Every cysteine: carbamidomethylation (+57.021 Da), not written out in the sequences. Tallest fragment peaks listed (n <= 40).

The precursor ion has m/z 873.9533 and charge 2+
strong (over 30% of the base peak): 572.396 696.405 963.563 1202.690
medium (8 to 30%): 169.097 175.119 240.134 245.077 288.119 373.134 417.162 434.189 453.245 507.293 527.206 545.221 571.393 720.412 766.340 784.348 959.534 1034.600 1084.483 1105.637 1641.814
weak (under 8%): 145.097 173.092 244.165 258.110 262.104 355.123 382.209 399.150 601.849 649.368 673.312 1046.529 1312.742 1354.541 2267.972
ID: TADEQPAAPAVPAAAAAPK
Match confidence: 99%
Modifications: none
Molecular formula: C76H123N21O26
Calculated mass: 1745.8948 Da
Precursor error: -1.6 ppm
Share of listed intensity explained: 73%
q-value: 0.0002
Observed mass: 1745.892 Da
Order taken from the database: T1-A2, P9-V11, P12-A17, P18-K19
Explained peaks: 244.17 [y2]; 696.41 [y8]; 963.56 [y11]; 1034.60 [y12]; 1105.64 [y13]; 1202.69 [y14]; 601.85 [y14++]; 173.09 [b2]; 288.12 [b3]; 417.16 [b4]; 545.22 [b5]; 784.35 [b8]; 399.15 [b4-H2O]; 527.21 [b5-H2O]; 766.34 [b8-H2O]; 145.10 [a2]; 169.10 [internal PA]; 240.13 [internal PAA]; 245.08 [internal DE]; 258.11 [internal EQ]; 355.12 [internal DEQ-H2O]; 373.13 [internal DEQ]; 382.21 [internal PAAAA]; 453.25 [internal PAAAAA]; 507.29 [internal PAAPAV]

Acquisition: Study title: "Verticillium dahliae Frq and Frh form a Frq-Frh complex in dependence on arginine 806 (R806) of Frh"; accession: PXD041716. The sample analysed here came from Verticillium dahliae JR2. Sample details: strain: JR2; material: mycelium; medium: simulated xylem medium; time: 2 days; extract: GFP pull-down eluate. Protease used: trypsin. The instrument used was Q Exactive HF. Fragment m/z values are singly charged equivalents where a charge could be assigned, and as recorded otherwise.